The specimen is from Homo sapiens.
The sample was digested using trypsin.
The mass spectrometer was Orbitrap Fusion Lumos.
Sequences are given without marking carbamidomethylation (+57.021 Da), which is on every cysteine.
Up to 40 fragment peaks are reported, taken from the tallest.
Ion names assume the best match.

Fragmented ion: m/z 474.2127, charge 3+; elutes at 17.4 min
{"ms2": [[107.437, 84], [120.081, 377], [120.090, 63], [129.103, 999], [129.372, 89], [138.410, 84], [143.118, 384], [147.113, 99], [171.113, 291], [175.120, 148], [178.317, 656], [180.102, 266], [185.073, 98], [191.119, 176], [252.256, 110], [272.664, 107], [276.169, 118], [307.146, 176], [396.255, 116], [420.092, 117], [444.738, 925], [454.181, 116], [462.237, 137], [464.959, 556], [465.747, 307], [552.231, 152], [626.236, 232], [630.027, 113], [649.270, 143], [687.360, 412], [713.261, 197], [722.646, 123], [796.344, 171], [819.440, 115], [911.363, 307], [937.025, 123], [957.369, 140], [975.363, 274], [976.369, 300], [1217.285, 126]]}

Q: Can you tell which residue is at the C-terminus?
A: Lysine, symbol K.

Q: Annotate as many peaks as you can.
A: 147.113 [y1], 307.146 [y2], 454.181 [y3], 626.236 [y5], 713.261 [y6], 975.363 [y8], 552.231 [y9^2], 171.113 [b2], 129.103 [y1-18], 911.363 [y8-64], 143.118 [a2], 462.237 [internal-AFKD], 120.081 [imm. F], 976.369 [y8+i]

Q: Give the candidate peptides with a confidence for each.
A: {"VAFKDFSGDM(ox)CK": "99%"}

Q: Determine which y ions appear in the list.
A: y1, y2, y3, y5, y6, y8 and y9.